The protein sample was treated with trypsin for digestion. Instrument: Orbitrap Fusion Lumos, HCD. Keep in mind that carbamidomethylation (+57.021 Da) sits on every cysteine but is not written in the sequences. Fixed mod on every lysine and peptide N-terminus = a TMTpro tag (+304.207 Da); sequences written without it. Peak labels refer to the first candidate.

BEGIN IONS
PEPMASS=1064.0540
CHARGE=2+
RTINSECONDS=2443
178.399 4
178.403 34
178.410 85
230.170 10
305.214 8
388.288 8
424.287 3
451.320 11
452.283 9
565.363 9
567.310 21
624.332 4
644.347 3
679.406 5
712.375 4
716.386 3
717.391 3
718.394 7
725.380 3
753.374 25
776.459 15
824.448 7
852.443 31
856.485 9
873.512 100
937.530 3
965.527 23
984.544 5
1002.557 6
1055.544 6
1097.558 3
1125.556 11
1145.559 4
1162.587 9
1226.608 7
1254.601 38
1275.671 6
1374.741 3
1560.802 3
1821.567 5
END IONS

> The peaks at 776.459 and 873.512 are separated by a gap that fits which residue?
The observed gap, 97.053, agrees with the residue mass of proline (P), 97.053.

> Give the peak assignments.
451.320 = y1 +K, 565.363 = y2 +N, 679.406 = y3 +N, 776.459 = y4 +P, 873.512 = y5 +P, 1002.557 = y6 +E, 1162.587 = y7 +C, 1275.671 = y8 +I, 1374.741 = y9 +V, 1560.802 = y11 +GE, 452.283 = b1 +F, 567.310 = b2 +D, 624.332 = b3 +G, 753.374 = b4 +E, 852.443 = b5 +V, 965.527 = b6 +I, 1125.556 = b7 +C, 1254.601 = b8 +E, 856.485 = y5-NH3, 984.544 = y6-H2O, 1145.559 = y7-NH3, 424.287 = a1, 725.380 = a4, 824.448 = a5, 937.530 = a6, 1097.558 = a7, 1226.608 = a8, 1055.544 = p-NH3++, 305.214 = whole tag

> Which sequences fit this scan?
1) FDGEVICEPPNNK, 99%